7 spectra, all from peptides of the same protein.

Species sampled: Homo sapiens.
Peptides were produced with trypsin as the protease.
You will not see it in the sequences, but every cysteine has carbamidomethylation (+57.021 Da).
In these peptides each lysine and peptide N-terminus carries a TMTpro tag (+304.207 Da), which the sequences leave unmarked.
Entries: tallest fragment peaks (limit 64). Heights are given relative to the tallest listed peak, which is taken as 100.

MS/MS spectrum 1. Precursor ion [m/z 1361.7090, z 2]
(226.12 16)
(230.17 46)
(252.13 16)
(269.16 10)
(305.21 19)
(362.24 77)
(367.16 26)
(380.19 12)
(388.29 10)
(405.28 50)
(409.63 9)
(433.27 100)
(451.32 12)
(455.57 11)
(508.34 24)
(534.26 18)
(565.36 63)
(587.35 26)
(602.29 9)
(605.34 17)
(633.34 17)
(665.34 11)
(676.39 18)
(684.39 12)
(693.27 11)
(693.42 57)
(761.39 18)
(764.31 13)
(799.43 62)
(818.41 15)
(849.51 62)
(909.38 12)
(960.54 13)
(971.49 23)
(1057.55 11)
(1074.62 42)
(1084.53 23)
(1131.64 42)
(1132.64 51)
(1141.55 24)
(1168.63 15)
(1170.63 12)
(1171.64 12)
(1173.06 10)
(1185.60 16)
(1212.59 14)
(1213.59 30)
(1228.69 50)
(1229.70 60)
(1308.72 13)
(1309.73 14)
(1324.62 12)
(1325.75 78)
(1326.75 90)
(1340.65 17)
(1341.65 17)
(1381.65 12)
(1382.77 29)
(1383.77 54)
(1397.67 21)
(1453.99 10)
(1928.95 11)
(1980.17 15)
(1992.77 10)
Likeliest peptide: GAPGPDGNNGAQGPPGPQGVQGGK (near certain, 99%)
Labelled peaks:
- b2, 433.27
- y11 13C, 1326.75
- y11, 1325.75
- b1, 362.24
- y3, 565.36
- y6, 849.51
- b6, 799.43
- y10 13C, 1229.70
- y4, 693.42
- y9 13C, 1132.64
- y10, 1228.69
- a2, 405.28
- y9, 1131.64
- y8, 1074.62
- y12, 1382.77
- b4, 587.35
- internal PGPD, 367.16
- y2, 508.34
- b10, 1141.55
- b9, 1084.53
- b13, 1397.67
- cleaved tag, 305.21
- internal PPGPQG, 534.26
- y4-NH3, 676.39
- b12 13C, 1341.65
- b12, 1340.65
- internal PQ, 226.12
- internal PGP, 252.13
- b11, 1212.59
- y11-NH3 13C, 1309.73
- y11-NH3, 1308.72
- y7-NH3, 960.54
- y1, 451.32
- b5, 684.39
- internal QGPP, 380.19

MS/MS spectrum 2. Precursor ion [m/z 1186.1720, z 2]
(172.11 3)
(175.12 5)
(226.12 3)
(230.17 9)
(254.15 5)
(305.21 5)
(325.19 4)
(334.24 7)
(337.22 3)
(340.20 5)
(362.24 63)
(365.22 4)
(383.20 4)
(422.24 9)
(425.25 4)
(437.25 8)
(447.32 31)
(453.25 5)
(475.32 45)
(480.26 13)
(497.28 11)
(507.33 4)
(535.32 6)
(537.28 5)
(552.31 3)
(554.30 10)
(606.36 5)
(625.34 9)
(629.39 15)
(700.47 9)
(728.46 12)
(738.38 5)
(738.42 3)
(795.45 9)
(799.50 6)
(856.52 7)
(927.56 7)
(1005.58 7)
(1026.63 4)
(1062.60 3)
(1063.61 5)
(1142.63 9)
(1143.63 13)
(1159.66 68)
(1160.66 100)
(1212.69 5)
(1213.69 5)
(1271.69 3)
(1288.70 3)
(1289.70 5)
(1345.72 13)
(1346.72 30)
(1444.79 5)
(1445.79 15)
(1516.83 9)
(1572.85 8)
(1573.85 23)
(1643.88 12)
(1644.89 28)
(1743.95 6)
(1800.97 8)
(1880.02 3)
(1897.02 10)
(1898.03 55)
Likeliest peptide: GLPGVAGAVGEPGPLGIAGPPGAR (near certain, 99%)
Labelled peaks:
- y13, 1159.66
- b1, 362.24
- b2, 475.32
- a2, 447.32
- b4, 629.39
- y15, 1345.72
- y5-NH3, 480.26
- y19, 1643.88
- b5, 728.46
- y5, 497.28
- y6, 554.30
- y22, 1897.02
- y9, 795.45
- y13-NH3, 1142.63
- y7, 625.34
- internal PGPLG, 422.24
- a5, 700.47
- y18, 1572.85
- y11, 1005.58
- b8, 927.56
- a1, 334.24
- b7, 856.52
- b6, 799.50
- internal PGPLGI, 535.32
- y6-NH3, 537.28
- internal PGVAGA, 453.25
- cleaved tag, 305.21
- internal PGV, 254.15
- y16, 1444.79
- y1, 175.12
- b11 13C, 1213.69
- b11, 1212.69
- internal PGVA, 325.19
- y4-NH3, 383.20
- internal PGPL, 365.22
- b9, 1026.63
- y12, 1062.60
- y8, 738.42
- y14, 1288.70
- internal AGP, 226.12

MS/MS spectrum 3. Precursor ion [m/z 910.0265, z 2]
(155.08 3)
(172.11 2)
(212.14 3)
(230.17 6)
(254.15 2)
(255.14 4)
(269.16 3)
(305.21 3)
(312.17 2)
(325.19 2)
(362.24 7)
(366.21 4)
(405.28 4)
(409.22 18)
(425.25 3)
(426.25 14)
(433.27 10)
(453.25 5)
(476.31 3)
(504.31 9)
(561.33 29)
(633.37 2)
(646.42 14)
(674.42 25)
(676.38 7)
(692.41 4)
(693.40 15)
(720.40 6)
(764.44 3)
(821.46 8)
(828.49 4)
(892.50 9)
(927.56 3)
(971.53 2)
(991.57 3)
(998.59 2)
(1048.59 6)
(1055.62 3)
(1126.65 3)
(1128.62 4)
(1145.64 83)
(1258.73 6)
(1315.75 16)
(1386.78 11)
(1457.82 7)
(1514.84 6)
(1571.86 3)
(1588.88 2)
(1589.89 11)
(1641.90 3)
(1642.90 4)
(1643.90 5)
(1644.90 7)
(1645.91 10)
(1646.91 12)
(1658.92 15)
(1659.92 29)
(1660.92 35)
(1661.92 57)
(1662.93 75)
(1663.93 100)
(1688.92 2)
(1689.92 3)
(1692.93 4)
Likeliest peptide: GAAGLPGVAGAPGLPGPR (near certain, 99%)
Labelled peaks:
- y13, 1145.64
- b4, 561.33
- b5, 674.42
- y4-NH3, 409.22
- y15, 1315.75
- y7, 693.40
- a5, 646.42
- y4, 426.25
- y16, 1386.78
- b2, 433.27
- b3, 504.31
- y10, 892.50
- y9, 821.46
- b1, 362.24
- y7-NH3, 676.38
- y17, 1457.82
- y14, 1258.73
- y12, 1048.59
- internal PGVAGA, 453.25
- b7, 828.49
- a2, 405.28
- y13-NH3, 1128.62
- y2-NH3, 255.14
- internal PG, 155.08
- b8, 927.56
- y11, 991.57
- y8, 764.44
- b11, 1126.65
- cleaved tag, 305.21
- a3, 476.31
- b10, 1055.62
- y3-NH3, 312.17
- b9, 998.59
- internal PGV, 254.15
- internal GLPG, 325.19

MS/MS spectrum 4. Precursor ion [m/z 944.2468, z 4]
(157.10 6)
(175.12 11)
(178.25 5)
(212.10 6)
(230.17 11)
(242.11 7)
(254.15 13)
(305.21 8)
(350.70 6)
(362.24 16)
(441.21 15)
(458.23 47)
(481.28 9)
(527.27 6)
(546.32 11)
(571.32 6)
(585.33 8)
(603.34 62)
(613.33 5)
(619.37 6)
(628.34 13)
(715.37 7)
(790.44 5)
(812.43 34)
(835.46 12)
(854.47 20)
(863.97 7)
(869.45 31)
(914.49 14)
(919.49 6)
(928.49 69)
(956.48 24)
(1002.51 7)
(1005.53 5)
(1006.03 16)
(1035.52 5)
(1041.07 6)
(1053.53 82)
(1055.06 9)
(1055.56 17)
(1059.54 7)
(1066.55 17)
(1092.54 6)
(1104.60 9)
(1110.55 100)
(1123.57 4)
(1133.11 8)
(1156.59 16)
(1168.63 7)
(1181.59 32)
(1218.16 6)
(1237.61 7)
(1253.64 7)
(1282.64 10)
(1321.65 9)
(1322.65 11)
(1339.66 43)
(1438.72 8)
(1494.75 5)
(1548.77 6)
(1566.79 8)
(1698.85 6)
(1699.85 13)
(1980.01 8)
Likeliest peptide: GPSGPPGPDGNKGEPGVVGAVGTAGPSGPSGLPGER (near certain, 99%)
Labelled peaks:
- y12, 1110.55
- y11, 1053.53
- b14²⁺, 928.49
- b4, 603.34
- y4, 458.23
- y15, 1339.66
- y8, 812.43
- y13, 1181.59
- y9, 869.45
- y10, 956.48
- b7, 854.47
- b9, 1066.55
- b17²⁺ 13C, 1055.56
- b1, 362.24
- y4-NH3, 441.21
- internal PGV, 254.15
- y6, 628.34
- b12²⁺, 835.46
- b3, 546.32
- y1, 175.12
- y15-H2O 13C, 1322.65
- y14, 1282.64
- b18²⁺, 1104.60
- y15-H2O, 1321.65
- b17²⁺, 1055.06
- internal PGVVGA, 481.28
- y16, 1438.72
- cleaved tag, 305.21
- y18, 1566.79
- b4-H2O, 585.33
- b19²⁺, 1133.11
- b20²⁺, 1168.63
- internal PSG, 242.11
- b13²⁺, 863.97
- b11, 1237.61
- y7, 715.37
- y12-H2O, 1092.54
- b21²⁺, 1218.16
- b14-H2O²⁺, 919.49
- y18-H2O, 1548.77
- y5, 571.32
- y11²⁺, 527.27
- internal KGE, 619.37
- internal GV, 157.10
- b16²⁺, 1005.53
- y11-H2O, 1035.52
- b10, 1123.57

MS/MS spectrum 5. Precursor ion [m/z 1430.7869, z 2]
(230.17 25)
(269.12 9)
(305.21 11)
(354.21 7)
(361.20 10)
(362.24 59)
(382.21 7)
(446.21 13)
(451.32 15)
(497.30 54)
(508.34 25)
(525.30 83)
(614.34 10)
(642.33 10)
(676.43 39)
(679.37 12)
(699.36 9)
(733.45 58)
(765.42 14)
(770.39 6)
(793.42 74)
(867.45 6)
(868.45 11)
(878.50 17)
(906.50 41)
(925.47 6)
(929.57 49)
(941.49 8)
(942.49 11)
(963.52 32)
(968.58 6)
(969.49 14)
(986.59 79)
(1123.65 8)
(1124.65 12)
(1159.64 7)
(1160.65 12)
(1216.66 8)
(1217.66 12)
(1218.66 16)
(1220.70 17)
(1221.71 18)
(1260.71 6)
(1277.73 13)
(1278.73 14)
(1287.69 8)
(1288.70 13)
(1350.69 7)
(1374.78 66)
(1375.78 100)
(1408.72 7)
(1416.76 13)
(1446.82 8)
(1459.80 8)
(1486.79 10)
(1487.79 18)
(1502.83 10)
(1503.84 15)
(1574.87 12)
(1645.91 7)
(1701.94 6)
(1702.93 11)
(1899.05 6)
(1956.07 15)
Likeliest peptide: GYPGNIGPVGAAGAPGPHGPVGPAGK (near certain, 99%)
Labelled peaks:
- y12 13C, 1375.78
- b2, 525.30
- y8, 986.59
- b5, 793.42
- y12, 1374.78
- b1, 362.24
- y5, 733.45
- a2, 497.30
- y7, 929.57
- b6, 906.50
- y4, 676.43
- b7, 963.52
- y2, 508.34
- y10 13C, 1221.71
- b14 13C, 1487.79
- a6, 878.50
- y10, 1220.70
- b10 13C2, 1218.66
- y14 13C, 1503.84
- y1, 451.32
- a5, 765.42
- y11 13C, 1278.73
- internal PGPHG, 446.21
- y11, 1277.73
- b4, 679.37
- b10 13C, 1217.66
- cleaved tag, 305.21
- y17 13C, 1702.93
- b14, 1486.79
- y14, 1502.83
- internal PGN, 269.12
- y9, 1123.65
- b10, 1216.66
- b11, 1287.69
- internal PGNI, 382.21
- b9, 1159.64
- y17, 1701.94
- y11-NH3, 1260.71

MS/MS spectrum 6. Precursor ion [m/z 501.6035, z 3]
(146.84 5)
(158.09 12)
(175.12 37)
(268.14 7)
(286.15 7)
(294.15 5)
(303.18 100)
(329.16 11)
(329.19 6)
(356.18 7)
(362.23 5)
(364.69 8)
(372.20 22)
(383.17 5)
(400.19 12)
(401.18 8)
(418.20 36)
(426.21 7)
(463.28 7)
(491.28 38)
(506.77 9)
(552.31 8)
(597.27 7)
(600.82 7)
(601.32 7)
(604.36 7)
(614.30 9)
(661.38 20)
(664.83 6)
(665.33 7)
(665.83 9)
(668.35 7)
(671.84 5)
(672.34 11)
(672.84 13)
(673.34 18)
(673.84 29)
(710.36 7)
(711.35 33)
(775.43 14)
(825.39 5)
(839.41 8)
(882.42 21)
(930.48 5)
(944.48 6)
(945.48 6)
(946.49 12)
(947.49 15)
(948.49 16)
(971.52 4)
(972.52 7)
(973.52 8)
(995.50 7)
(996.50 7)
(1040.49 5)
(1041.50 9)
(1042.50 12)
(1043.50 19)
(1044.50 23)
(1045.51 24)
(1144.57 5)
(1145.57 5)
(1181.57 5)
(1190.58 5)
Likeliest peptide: GEIGNPGRDGAR (near certain, 99%)
Labelled peaks:
- y3, 303.18
- b2, 491.28
- y1, 175.12
- y4, 418.20
- y7-NH3, 711.35
- y9-NH3, 882.42
- b4, 661.38
- b5, 775.43
- y4-H2O, 400.19
- y1-NH3, 158.09
- internal GRD, 329.16
- y6-NH3, 614.30
- y10²⁺, 506.77
- y4-NH3, 401.18
- y7²⁺, 364.69
- b9²⁺ 13C, 601.32
- y3-NH3, 286.15
- b3, 604.36
- b9²⁺, 600.82
- a2, 463.28
- y10-NH3 13C, 996.50
- internal PGRD, 426.21
- y10-NH3, 995.50
- y7-NH3²⁺, 356.18
- b1, 362.23
- y8-NH3, 825.39

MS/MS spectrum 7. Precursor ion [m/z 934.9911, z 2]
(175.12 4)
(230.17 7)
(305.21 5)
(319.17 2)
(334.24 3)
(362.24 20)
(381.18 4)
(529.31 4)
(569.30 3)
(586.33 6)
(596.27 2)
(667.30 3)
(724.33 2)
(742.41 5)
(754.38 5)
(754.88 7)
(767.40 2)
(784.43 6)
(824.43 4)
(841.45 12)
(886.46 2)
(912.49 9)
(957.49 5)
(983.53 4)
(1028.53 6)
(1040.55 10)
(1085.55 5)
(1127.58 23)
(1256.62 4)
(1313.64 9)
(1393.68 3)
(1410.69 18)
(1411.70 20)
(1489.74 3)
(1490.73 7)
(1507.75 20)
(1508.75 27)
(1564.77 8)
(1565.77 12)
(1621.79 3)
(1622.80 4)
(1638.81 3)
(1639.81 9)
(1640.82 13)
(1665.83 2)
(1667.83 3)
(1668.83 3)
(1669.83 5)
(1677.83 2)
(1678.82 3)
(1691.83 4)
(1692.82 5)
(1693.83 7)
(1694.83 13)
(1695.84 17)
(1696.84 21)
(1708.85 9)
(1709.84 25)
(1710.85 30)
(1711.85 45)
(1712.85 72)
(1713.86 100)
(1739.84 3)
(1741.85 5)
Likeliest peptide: GPPGESGAAGPTGPIGSR (near certain, 99%)
Labelled peaks:
- y17 13C, 1508.75
- y13, 1127.58
- y16 13C, 1411.70
- b1, 362.24
- y17, 1507.75
- y16, 1410.69
- y9, 841.45
- y12, 1040.55
- y10, 912.49
- y15, 1313.64
- y17²⁺ 13C, 754.88
- y17-NH3, 1490.73
- y6, 586.33
- y8, 784.43
- b9, 1028.53
- b10, 1085.55
- cleaved tag, 305.21
- b8, 957.49
- b5, 742.41
- y17²⁺, 754.38
- y11, 983.53
- y9-NH3, 824.43
- y14, 1256.62
- y1, 175.12
- y5, 529.31
- internal PPGE, 381.18
- y17-H2O, 1489.74
- a1, 334.24
- y6-NH3, 569.30
- y16-NH3, 1393.68
- y3, 319.17
- b7, 886.46
- y8-NH3, 767.40

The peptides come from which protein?
Collagen alpha-2(I) chain (COL1A2, P08123).

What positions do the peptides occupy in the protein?
GAAGLPGVAGAPGLPGPR (310-327), GAPGPDGNNGAQGPPGPQGVQGGK (520-543), GPPGESGAAGPTGPIGSR (592-609), GPSGPPGPDGNKGEPGVVGAVGTAGPSGPSGLPGER (610-645), GEIGNPGRDGAR (664-675), GLPGVAGAVGEPGPLGIAGPPGAR (883-906), GYPGNIGPVGAAGAPGPHGPVGPAGK (949-974).

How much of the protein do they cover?
Residue count: 158 covered of 1366 total (12%).